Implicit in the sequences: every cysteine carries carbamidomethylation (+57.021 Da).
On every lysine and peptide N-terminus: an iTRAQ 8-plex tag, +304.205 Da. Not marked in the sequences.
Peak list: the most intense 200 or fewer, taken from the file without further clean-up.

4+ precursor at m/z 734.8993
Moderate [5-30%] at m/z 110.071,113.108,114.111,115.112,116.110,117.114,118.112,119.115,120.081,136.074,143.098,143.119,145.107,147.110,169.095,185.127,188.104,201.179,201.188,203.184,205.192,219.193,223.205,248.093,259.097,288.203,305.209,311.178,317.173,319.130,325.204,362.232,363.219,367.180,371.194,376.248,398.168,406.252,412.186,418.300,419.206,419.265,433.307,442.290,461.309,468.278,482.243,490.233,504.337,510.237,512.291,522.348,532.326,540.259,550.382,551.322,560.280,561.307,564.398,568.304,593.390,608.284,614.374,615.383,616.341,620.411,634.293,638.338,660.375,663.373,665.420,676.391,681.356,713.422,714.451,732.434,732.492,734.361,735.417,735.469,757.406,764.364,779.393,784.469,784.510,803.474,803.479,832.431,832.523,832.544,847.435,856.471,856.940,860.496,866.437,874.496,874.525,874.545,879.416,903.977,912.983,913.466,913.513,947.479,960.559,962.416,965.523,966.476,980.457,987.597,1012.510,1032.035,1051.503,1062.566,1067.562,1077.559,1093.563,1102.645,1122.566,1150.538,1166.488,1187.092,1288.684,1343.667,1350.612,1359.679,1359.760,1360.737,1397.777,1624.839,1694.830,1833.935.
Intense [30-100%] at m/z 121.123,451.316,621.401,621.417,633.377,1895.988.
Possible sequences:
1) GVATVAALDADAHQSLAQEYGIK, 0.99
Monoisotopic mass: 2935.5865 Da
Mass error: -6.2 ppm
Bonds covered: 18 of 22
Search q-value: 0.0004
Precursor neutral mass: 2935.568 Da
Order not shown by the fragments: A10-D11, A12-Q14, S15-L16
Fragment annotation: 110.071 immonium H, 113.108 tag reporter, 114.111 tag reporter, 115.112 tag reporter, 116.110 tag reporter, 117.114 tag reporter, 118.112 tag reporter, 119.115 tag reporter, 136.074 immonium Y, 305.209 cleaved tag, 362.232 b1, 433.307 a2, 451.316 y1, 461.309 b2, 504.337 a3, 512.291 y6-H2O 2+, 532.326 b3, 564.398 y2, 615.383 b4-H2O, 621.417 y3, 633.377 b4, 714.451 b5-H2O, 732.434 b5, 784.469 y4, 803.479 b6, 847.435 b15-H2O 2+, 874.525 b7, 903.977 b16-H2O 2+, 912.983 b16 2+, 913.513 y5, 966.476 y15-H2O 2+, 987.597 b8, 1012.510 b18 2+, 1032.035 y16 2+, 1067.562 y17 2+, 1102.645 b9, 1187.092 b21 2+, 1288.684 b11, 1624.839 b14, 1694.830 b15-NH3, 1895.988 b17

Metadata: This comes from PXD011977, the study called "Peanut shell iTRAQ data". The sample was sourced from Arachis hypogaea. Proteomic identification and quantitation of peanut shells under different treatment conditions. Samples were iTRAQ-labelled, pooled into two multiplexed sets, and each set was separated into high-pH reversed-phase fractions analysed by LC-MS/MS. Sample details: run type: fraction series; material: shell; extract: high-pH reversed-phase peptide fraction; itraq channels: mixed treatment conditions. Proteins were digested with trypsin. The instrument used was TripleTOF 5600.